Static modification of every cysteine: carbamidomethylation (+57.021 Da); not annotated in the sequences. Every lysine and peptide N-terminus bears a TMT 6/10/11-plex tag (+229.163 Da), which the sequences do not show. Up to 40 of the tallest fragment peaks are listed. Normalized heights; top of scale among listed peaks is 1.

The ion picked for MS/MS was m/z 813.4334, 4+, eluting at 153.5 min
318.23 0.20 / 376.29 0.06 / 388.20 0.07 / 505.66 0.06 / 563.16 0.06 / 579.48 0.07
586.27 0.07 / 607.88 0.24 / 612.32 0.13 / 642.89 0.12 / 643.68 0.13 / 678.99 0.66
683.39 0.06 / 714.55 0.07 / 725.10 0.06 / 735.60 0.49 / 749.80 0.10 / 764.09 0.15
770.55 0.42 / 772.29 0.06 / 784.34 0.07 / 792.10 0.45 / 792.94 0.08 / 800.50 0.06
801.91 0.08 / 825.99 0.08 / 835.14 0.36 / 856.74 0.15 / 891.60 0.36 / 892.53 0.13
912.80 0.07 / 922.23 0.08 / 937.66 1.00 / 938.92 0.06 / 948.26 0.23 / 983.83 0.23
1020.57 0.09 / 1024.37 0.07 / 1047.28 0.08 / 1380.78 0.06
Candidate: DPVAPFTAEGAALLEPAMAAQQQQVVAAAR
Est. probability: 0.90
Mods: only the fixed ones | Chemical formula: C140[13C]4H233N38[15N]O44S | Precursor mass error: +0.8 ppm | Matched intensity: 59% | Bonds covered: 10 of 29 | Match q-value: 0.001 | From protein: RRM domain-containing protein (PAPYR_166, A0ABQ8V1I8) | Protein's organism: Paratrimastix pyriformis | Measured neutral mass: 3249.704 Da
Interpreted peaks:
318.23 0.20 unassigned / 376.29 0.06 unassigned / 388.20 0.07 y4+ / 505.66 0.06 unassigned / 563.16 0.06 unassigned / 579.48 0.07 unassigned
586.27 0.07 y6+ / 607.88 0.24 b10++ / 612.32 0.13 b4+ / 642.89 0.12 unassigned / 643.68 0.13 b11++ / 678.99 0.66 b12++
683.39 0.06 unassigned / 714.55 0.07 y7+ / 725.10 0.06 unassigned / 735.60 0.49 b13++ / 749.80 0.10 unassigned / 764.09 0.15 unassigned
770.55 0.42 y15++ / 772.29 0.06 unassigned / 784.34 0.07 unassigned / 792.10 0.45 b14++ / 792.94 0.08 unassigned / 800.50 0.06 unassigned
801.91 0.08 unassigned / 825.99 0.08 y16-H2O++ / 835.14 0.36 y16++ / 856.74 0.15 b15++ / 891.60 0.36 y17++ / 892.53 0.13 unassigned
912.80 0.07 unassigned / 922.23 0.08 unassigned / 937.66 1.00 unassigned / 938.92 0.06 y18-H2O++ / 948.26 0.23 y18++ / 983.83 0.23 y19++
1020.57 0.09 unassigned / 1024.37 0.07 unassigned / 1047.28 0.08 unassigned / 1380.78 0.06 unassigned

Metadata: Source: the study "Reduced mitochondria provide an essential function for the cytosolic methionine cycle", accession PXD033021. The analysed material came from Paratrimastix pyriformis. Recorded for this sample: material: cells; tmt channels: differential centrifugation subcellular fractions (LOPIT). Proteolytic enzyme: trypsin. Fragment spectra were generated by CID and measured on Orbitrap Fusion. Fragment tolerance: 0.5 m/z.